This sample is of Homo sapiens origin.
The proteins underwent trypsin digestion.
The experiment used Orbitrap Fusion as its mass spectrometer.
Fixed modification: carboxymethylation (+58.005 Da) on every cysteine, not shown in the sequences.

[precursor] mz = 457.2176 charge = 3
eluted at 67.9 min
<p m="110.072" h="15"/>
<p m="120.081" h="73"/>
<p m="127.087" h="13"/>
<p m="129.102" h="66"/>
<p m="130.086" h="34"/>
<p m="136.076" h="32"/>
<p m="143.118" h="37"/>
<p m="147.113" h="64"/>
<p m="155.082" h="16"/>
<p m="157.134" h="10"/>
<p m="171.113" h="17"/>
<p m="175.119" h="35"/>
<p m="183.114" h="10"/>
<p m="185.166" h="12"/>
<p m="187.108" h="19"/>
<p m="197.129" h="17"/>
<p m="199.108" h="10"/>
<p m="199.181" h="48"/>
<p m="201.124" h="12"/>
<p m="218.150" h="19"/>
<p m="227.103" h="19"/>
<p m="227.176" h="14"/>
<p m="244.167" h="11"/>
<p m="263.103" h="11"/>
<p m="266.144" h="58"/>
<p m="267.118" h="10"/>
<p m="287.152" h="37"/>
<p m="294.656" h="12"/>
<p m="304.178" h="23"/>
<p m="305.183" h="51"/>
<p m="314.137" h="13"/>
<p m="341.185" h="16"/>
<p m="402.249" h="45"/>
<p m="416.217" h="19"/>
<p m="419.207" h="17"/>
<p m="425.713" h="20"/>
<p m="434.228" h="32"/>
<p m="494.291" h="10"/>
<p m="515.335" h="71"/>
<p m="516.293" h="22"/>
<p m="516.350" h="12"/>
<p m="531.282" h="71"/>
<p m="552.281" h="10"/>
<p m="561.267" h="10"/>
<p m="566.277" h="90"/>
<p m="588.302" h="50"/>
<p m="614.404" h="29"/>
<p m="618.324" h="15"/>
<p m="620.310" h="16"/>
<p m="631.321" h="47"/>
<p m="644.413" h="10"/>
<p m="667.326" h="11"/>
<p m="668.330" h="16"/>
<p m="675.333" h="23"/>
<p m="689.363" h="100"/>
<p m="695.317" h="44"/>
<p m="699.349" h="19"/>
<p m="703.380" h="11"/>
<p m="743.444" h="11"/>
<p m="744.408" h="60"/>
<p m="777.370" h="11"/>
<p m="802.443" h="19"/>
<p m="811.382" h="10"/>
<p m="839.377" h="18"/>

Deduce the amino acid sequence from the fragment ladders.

Precursor (3+) at m/z 457.2176: neutral mass 1368.631 Da.

For the y series, read from the C-terminus and start from water plus a proton (19.018):
y1 147.113: +128.095 = K
y2 218.150: +71.037 = A
y3 305.183: +87.033 = S
y4 434.228: +129.045 = E
y5 531.282: +97.054 = P
y6 588.302: +57.020 = G
y7 675.333: +87.031 = S
The gap from the last y ion to the whole peptide (MH+) is 694.31, which corresponds to an unresolved gap

b ions: N-terminus first, starting mass one proton (1.007):
b2 304.178: +303.171 = possibly F + R (order not shown)
b4 566.277: +262.099 = possibly D + F, or M + M (order not shown)
b5 695.317: +129.040 = E
b7 839.377: +144.060 = possibly G + S (order not shown)

What the steps support is (303.171 Da)(262.099 Da)ESGPESAK; they leave the rest open.

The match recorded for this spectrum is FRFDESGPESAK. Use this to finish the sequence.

The gap of 303.171 is FR, calculated 303.170.
The gap of 262.099 is FD, calculated 262.095.
Total: 1368.631 Da calculated, 1368.631 Da from the precursor.

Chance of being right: 0.99
Peak labels: 147.113 [y1]; 218.150 [y2]; 305.183 [y3]; 434.228 [y4]; 531.282 [y5]; 266.144 [y5^2]; 588.302 [y6]; 294.656 [y6^2]; 675.333 [y7]; 304.178 [b2]; 566.277 [b4]; 695.317 [b5]; 839.377 [b7]; 129.102 [y1-H2O]; 130.086 [y1-NH3]; 201.124 [y2-NH3]; 416.217 [y4-H2O]; 287.152 [b2-NH3]; 667.326 [a5]; 811.382 [a7]; 127.087 [GP-CO internal]; 155.082 [GP internal]; 199.108 [PE-CO internal]; 227.103 [PE internal]; 263.103 [FD internal]; 314.137 [PES internal]; 419.207 [RFD internal]; 120.081 [Imm-F]